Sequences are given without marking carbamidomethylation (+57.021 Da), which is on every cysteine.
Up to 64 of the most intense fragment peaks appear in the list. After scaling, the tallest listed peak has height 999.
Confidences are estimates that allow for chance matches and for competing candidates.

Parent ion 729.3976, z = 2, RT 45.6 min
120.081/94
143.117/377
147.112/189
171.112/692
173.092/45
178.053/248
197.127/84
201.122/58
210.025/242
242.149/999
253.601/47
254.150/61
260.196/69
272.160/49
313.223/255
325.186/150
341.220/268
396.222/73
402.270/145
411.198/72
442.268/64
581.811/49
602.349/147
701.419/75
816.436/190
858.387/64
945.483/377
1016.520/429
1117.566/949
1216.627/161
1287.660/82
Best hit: VAAVTAEDVAEAALK
Assignment confidence: very high
Modifications: none
Formula: C63H108N16O23
Theoretical neutral mass: 1456.7773 Da
Share of listed intensity explained: 84%
Bond coverage: 11 of 14
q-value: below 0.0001
Source protein: Peptidase M16 (RAM_05845, A0A9R0NSA7)
Species: Amycolatopsis mediterranei
Precursor neutral mass: 1456.781 Da
Fragment matches:
- 143.117: a2
- 147.112: y1
- 171.112: b2
- 173.092: int TA
- 201.122: int VT
- 242.149: b3
- 254.150: int AVT-H2O
- 260.196: y2
- 272.160: int AVT
- 313.223: y3-H2O
- 341.220: b4
- 402.270: y4
- 442.268: b5
- 602.349: y6
- 701.419: y7
- 816.436: y8
- 945.483: y9
- 1016.520: y10
- 1117.566: y11
- 1216.627: y12
- 1287.660: y13

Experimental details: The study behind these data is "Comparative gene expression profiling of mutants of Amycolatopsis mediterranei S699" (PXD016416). Source organism: Amycolatopsis mediterranei S699. Sample details: material: cells. The protein sample was treated with trypsin for digestion. Instrument | Q Exactive.